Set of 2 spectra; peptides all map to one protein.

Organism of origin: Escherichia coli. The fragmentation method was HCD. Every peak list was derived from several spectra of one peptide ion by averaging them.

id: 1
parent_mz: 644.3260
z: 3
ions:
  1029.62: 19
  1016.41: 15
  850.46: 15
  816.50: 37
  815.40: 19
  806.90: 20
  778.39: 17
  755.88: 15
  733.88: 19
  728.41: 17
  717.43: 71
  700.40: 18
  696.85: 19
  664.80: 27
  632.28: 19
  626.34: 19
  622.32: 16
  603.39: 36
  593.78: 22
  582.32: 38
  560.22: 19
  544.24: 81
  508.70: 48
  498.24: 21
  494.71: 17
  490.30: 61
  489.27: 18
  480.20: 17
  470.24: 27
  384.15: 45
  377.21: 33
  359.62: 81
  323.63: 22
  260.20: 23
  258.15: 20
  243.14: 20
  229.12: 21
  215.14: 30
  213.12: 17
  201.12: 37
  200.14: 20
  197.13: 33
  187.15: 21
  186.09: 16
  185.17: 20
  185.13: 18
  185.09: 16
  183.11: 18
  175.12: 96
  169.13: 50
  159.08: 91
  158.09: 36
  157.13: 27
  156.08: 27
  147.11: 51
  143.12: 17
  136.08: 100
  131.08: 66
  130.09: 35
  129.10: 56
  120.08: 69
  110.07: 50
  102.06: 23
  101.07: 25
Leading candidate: SAVYGSDAIGGVVNIITTR with a potassium ion in place of a proton (+37.956 Da) (unlocalised) - high, 99%
Peak labels:
a2	131.08
Y immonium	136.08
y1-NH3	158.09
b2	159.08
y1	175.12
b3	258.15
y3	377.21
y4	490.30
y5	603.39
y6-NH3	700.40
y6	717.43
y15^2+	755.88
y7	816.50
b11	1016.41
y10	1029.62

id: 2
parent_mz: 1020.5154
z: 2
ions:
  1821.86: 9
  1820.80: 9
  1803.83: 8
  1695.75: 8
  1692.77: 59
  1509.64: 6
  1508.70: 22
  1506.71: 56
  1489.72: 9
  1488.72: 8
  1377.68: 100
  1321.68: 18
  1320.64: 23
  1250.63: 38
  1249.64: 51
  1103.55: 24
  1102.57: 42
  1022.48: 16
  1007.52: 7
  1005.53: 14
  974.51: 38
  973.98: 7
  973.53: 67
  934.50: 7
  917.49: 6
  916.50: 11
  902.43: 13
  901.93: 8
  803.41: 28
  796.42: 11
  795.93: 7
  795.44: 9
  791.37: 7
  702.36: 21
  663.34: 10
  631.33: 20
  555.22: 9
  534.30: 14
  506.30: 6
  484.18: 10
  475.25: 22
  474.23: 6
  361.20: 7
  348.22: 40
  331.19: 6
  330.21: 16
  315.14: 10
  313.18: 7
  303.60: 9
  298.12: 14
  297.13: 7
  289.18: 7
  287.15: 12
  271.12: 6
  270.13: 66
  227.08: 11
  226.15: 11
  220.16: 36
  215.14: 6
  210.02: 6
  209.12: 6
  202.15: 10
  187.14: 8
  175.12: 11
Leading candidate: SK[+4.0251]QWEGAFEGLTAGVNWR - high, 99%
Peak labels:
y1	175.12
internal LT-CO	187.14
b2-H2O	202.15
internal LT	215.14
b2	220.16
internal QW-CO	287.15
internal QW	315.14
b3-H2O	330.21
b3-NH3	331.19
b3	348.22
y2	361.20
y3	475.25
a4	506.30
b4	534.30
y5	631.33
b5	663.34
y6	702.36
b7	791.37
y7	803.41
y16-H2O^2+	901.93
y16-NH3^2+	902.43
y8	916.50
y8 isotope	917.49
y9	973.53
y9 isotope	974.51
y10	1102.57
y11	1249.64
y11 isotope	1250.63
y12	1320.64
b12-NH3	1321.68
y13	1377.68
y14-H2O	1488.72
y14-NH3	1489.72
y14	1506.71
y15	1692.77
y16-NH3	1803.83

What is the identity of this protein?
Vitamin B12 transporter BtuB (btuB, P06129).

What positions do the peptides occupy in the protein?
SAVYGSDAIGGVVNIITTR (135-153), SKQWEGAFEGLTAGVNWR (435-452).

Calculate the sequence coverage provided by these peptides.
In residues: 37 of 614, or 6%.